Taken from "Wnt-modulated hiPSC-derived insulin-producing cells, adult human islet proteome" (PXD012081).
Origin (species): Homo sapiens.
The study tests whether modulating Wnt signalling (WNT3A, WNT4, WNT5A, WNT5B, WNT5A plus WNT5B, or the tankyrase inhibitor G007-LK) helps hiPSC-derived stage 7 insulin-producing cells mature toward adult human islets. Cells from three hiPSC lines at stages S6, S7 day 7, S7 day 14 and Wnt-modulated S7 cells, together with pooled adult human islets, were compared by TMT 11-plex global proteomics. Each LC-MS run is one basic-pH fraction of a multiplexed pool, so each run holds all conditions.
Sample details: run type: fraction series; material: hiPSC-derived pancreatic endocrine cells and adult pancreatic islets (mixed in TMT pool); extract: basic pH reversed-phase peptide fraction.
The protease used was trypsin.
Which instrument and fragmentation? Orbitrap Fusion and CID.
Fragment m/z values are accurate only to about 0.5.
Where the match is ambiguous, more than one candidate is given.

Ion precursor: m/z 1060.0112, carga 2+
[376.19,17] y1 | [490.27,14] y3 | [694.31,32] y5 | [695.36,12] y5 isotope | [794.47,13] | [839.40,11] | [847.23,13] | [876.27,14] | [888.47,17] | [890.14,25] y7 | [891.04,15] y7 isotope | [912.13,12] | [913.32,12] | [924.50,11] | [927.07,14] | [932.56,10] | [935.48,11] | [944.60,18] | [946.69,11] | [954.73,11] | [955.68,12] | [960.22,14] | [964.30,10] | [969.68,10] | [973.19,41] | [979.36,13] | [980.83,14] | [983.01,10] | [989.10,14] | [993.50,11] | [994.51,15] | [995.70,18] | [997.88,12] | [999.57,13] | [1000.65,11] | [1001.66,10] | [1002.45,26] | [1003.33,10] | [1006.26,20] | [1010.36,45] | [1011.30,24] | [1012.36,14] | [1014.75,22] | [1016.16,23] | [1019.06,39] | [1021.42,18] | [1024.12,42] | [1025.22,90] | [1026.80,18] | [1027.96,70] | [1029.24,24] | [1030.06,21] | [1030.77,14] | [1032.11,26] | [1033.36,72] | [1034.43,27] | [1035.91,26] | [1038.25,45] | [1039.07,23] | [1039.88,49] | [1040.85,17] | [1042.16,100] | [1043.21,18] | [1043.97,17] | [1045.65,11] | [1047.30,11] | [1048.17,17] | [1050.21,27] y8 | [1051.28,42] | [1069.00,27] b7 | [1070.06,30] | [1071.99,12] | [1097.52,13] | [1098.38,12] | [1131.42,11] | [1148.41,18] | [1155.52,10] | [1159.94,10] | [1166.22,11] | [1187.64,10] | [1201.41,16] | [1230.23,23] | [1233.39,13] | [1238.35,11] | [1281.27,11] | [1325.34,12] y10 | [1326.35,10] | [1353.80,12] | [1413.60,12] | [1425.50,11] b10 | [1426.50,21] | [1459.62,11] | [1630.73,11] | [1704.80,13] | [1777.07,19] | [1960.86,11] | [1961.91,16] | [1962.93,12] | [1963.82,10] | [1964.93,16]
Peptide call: (+229.16)-WGSFSC(+57.02)DC(+57.02)PVGFGGK(+229.16)
Estimated probability: 0.90
Elemental formula: C89[13C]8H141N21[15N]2O26S2
Precursor error: +0.5 ppm
Share of listed intensity explained: 10%
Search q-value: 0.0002
Organism: Homo sapiens
Order not shown by the fragments: W1-S5, C6-D7, P9-V10, G11-F12